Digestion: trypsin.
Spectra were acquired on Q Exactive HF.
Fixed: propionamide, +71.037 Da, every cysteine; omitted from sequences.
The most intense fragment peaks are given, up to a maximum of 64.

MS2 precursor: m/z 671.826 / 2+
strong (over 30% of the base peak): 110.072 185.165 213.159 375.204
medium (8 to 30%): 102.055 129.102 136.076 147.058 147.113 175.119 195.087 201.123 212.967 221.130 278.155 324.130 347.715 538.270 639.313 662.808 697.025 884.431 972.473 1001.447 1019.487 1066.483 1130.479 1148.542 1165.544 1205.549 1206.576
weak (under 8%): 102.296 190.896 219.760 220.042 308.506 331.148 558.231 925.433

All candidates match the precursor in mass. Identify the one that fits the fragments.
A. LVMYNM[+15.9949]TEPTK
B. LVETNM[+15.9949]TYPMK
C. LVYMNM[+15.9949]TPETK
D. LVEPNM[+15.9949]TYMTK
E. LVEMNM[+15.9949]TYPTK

The peptide is LVETNM[+15.9949]TYPMK (B).

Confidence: firm, 99%
Assignments: a2 = 185.165 | y3 = 375.204 | b2 = 213.159 | y1-H2O = 129.102 | y9 = 1130.479 | y9-CH4SO = 1066.483 | y1 = 147.113 | y4 = 538.270 | p-H2O++ = 662.808 | y8 = 1001.447 | Imm-E = 102.055 | Imm-Y = 136.076 | y5 = 639.313 | y2 = 278.155